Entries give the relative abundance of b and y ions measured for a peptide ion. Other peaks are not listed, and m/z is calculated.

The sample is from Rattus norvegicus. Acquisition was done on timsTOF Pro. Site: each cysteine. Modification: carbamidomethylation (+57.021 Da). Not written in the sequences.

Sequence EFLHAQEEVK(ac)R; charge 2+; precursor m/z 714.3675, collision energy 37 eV
277.118	578 b2
345.224	345 y2
390.202	328 b3
444.293	500 y3
527.261	371 b4
573.336	310 y4
598.298	362 b5
702.378	500 y5
726.357	483 b6
830.437	629 y6
855.400	354 b7
901.474	1000 y7
984.442	396 b8
1038.533	500 y8
1083.510	95 b9
1151.617	328 y9

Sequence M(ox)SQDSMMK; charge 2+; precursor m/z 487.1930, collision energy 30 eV
278.153	769 y2
409.194	190 y3
496.226	604 y4
565.192	83 b5
611.253	545 y5
739.311	727 y6
826.343	1000 y7

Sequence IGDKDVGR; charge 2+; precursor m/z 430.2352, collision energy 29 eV
232.140	270 y2
286.140	169 b3
331.209	384 y3
414.235	157 b4
446.236	686 y4
529.262	177 b5
574.331	627 y5
628.330	153 b6
685.352	126 b7
689.358	436 y6
746.379	1000 y7

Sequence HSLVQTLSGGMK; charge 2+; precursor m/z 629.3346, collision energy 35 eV
392.196	655 y4
437.251	1000 b4
565.309	100 b5
693.360	82 y7
779.441	191 b7
821.419	245 y8
866.473	200 b8
920.487	391 y9
980.516	427 b10
1033.571	400 y10
1120.603	582 y11

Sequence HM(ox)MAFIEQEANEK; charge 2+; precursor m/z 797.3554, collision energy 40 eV
285.102	776 b2
390.198	745 y3
461.235	575 y4
590.278	553 y5
634.248	575 b5
847.379	1000 y7
876.374	606 b7
960.463	489 y8
1004.433	319 b8
1178.569	255 y10
1204.513	436 b10
1309.609	447 y11